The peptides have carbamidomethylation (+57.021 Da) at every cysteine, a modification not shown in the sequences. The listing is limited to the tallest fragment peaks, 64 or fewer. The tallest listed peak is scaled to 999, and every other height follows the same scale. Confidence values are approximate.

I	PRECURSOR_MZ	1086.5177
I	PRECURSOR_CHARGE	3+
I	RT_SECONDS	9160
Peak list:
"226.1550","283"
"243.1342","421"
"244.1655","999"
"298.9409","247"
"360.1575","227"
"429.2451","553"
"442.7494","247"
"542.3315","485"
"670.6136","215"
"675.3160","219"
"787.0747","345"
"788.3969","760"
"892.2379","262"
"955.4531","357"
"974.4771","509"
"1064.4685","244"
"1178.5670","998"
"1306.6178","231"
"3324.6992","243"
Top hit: EIFPVMAEEGQLYAMELQGFWMDIGQPK
Certainty: fairly confident
Mods: none; Chemical formula: C149H221N33O43S3; Calculated monoisotopic mass: 3256.5283 Da; Precursor mass error: +0.9 ppm; Cleavages seen: 8 of 27; From protein: mannose-1-phosphate guanylyltransferase (gmppb, A0A8C4GGE3); Species: Dicentrarchus labrax; Measured neutral mass: 3256.531 Da; Order not fixed by the main ion series: E1-I2, F3-A7, E8-L17, G19-F20, W21-D23, G25-Q26, P27-K28
Fragment assignments:
- y2, 244.1655
- y10, 1178.5670
- b7, 788.3969
- y4, 429.2451
- y8, 974.4771
- y5, 542.3315
- b2, 243.1342
- y2-18, 226.1550
- y11, 1306.6178
- MDI internal, 360.1575

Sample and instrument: The sample analysed here came from Dicentrarchus labrax. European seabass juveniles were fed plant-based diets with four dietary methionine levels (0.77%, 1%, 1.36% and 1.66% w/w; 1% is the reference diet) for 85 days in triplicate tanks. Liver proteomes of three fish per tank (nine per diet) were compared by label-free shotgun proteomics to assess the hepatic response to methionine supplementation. Experimental condition: material: liver; time: 85 days of feeding. The digest was prepared with trypsin. Spectrometer: Q Exactive.